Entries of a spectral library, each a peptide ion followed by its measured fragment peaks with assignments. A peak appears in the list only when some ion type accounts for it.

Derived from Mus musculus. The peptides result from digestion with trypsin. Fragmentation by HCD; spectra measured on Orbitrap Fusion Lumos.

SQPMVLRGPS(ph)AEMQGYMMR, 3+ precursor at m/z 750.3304
175.118 14 y1
199.071 5 b2-NH3
216.097 25 b2
328.169 7 internal-PMV
597.350 7 internal-PMVLR
657.285 16 y5
748.335 6 y13-H3PO4^2
785.341 9 y6
804.875 10 y14-H3PO4^2
805.378 11 y14-H3PO4^2 isotope
854.408 25 y15-H3PO4^2
903.407 7 y15^2
916.389 10 y7
919.929 19 y16-H3PO4^2
920.430 24 y16-H3PO4^2 isotope
968.456 100 y17-H3PO4^2
1017.450 11 y17^2
1017.943 16 y17^2 isotope
1116.491 8 b10-NH3
1339.556 7 y12-H3PO4
1340.563 7 y12-H3PO4 isotope
Est. probability: 99%